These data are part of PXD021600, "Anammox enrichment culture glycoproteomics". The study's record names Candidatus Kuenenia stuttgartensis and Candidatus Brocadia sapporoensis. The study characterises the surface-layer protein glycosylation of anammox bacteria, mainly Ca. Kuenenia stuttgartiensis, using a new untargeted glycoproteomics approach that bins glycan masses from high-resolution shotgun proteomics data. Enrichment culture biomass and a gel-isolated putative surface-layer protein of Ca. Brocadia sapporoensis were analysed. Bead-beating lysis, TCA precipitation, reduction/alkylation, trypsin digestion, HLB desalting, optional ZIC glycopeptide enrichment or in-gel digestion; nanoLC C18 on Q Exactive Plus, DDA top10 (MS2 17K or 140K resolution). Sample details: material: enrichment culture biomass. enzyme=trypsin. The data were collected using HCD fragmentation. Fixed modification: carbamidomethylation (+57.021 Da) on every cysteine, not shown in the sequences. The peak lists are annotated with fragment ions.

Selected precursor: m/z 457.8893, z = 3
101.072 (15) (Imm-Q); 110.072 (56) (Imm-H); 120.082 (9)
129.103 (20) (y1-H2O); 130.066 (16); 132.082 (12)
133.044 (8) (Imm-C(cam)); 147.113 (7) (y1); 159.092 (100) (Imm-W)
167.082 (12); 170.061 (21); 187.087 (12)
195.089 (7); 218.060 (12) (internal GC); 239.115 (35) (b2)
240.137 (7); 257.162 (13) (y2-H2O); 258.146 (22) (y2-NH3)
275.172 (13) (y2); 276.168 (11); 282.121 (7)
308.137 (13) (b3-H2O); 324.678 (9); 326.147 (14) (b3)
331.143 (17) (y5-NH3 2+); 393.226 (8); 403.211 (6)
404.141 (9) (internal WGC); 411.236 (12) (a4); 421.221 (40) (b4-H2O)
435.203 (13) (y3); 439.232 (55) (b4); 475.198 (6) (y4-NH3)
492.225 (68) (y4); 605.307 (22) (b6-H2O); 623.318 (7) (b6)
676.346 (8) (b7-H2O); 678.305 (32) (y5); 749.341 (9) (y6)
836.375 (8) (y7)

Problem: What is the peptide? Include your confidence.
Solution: HTSLPSAWGCQK
Estimated confidence: 0.99

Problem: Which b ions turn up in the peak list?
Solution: b2, b3, b4 and b6.

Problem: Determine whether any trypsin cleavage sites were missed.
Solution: Zero missed sites.